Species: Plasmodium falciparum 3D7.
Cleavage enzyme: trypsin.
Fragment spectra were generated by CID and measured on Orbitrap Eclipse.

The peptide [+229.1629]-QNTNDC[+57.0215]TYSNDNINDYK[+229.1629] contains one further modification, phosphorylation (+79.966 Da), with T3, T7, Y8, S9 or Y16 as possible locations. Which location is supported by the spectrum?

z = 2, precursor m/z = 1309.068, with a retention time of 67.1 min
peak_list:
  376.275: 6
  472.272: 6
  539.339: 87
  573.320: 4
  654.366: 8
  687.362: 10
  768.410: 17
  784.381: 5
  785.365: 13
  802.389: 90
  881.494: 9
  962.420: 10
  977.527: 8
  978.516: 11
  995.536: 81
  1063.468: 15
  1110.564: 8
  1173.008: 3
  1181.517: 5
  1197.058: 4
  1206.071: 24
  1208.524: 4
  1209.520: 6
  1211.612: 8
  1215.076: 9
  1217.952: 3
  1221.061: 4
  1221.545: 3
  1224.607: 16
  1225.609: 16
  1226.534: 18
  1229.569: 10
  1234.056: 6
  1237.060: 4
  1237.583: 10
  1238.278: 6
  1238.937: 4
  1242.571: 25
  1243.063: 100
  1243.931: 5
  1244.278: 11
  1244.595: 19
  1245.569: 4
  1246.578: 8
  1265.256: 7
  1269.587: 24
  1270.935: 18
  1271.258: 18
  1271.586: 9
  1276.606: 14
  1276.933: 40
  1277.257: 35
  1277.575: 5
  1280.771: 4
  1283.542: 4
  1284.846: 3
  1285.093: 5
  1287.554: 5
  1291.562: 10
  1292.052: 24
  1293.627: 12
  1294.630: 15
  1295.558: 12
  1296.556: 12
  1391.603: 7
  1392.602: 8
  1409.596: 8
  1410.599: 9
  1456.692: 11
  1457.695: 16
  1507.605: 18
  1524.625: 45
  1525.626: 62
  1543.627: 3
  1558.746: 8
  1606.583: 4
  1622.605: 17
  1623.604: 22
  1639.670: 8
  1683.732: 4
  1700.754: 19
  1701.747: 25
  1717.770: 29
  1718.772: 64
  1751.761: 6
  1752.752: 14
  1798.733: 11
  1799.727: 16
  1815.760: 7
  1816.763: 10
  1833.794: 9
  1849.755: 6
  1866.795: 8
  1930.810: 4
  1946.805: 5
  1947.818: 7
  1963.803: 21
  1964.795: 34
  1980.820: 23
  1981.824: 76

Ion(s) b8 at 1226.534 and y9 at 1391.603: match for S9, no match for Y8. Ion evidence (b7 at 1063.468, b8 at 1226.534 and y9 at 1391.603) fits S9, not T7. The evidence from b5 at 802.389, b7 at 1063.468 and b8 at 1226.534 fits S9 and not T3. Modified at S9: [+229.1629]-QNTNDC[+57.0215]TYS[+79.9663]NDNINDYK[+229.1629].

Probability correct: 99%
Explained peaks: b5 802.389, y2 539.339, y6 995.536, b11-H3PO4 isotope 1525.626, b11-H3PO4 1524.625, y12-H3PO4 1717.770, b15-H3PO4 1980.820, b11 isotope 1623.604, b8 1226.534, y4 768.410, b11 1622.605, y10-H3PO4 isotope 1457.695, y12-NH3 isotope 1799.727, y8 1224.607, y8 isotope 1225.609, y9-H3PO4 isotope 1294.630, b7 1063.468, b5-NH3 785.365, b9-H3PO4 isotope 1296.556, b9-H3PO4 1295.558, y9-H3PO4 1293.627, y12-NH3 1798.733, y6-NH3 978.516, y10-H3PO4 1456.692, b6 962.420, y12 isotope 1816.763, b4 687.362, y5 881.494, b10-H3PO4 isotope 1410.599, y3 654.366, y6-H2O 977.527, y7 1110.564, b10-H3PO4 1409.596, y9 isotope 1392.602, y12 1815.760, y9 1391.603, b13-H3PO4 1751.761, b2 472.272, y1 376.275, b5-H2O 784.381, b3 573.320, b8-H2O 1208.524